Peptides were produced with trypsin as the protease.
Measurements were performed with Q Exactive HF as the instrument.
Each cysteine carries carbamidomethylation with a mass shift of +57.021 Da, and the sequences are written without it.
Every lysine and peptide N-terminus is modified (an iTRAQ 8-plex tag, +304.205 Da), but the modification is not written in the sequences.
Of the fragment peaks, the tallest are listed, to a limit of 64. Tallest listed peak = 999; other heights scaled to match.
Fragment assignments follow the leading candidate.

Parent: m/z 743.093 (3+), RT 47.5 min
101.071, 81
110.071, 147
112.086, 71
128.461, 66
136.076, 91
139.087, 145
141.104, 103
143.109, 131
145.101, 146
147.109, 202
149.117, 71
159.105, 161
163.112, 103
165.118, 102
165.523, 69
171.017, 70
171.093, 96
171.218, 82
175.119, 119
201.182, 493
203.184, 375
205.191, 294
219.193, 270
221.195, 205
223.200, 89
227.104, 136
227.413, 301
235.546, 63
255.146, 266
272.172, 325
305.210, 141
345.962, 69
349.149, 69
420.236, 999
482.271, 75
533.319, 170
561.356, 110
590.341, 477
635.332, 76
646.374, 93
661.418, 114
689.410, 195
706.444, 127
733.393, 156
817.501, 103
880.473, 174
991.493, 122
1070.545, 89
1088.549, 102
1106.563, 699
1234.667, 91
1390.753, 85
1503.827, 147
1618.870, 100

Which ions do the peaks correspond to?
112.09	imm. R-NH3
175.12	y1
227.10	internal-PE
255.15	y2-NH3
272.17	y2
305.21	cleaved tag
349.15	internal-SFN
420.24	b1
482.27	y4-NH3
533.32	b2
561.36	b5 2+
590.34	b3
646.37	y5
661.42	a4
689.41	b4
733.39	y6
880.47	y7
991.49	y8-H2O
1088.55	y9-H2O
1106.56	y9

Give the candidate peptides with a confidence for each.
DIGVKPEFSFNIPR (firm)

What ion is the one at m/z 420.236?
The annotation at m/z 420.236 is b1, which stands for the first residue (D), charge 1+.

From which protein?
Ankyrin repeat domain-containing protein 27 (ANKRD27, A0A452F0E2), residues 253 to 266 (other genes whose proteins hold it: 1).

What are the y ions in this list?
y1, y2, y5, y6, y7 and y9.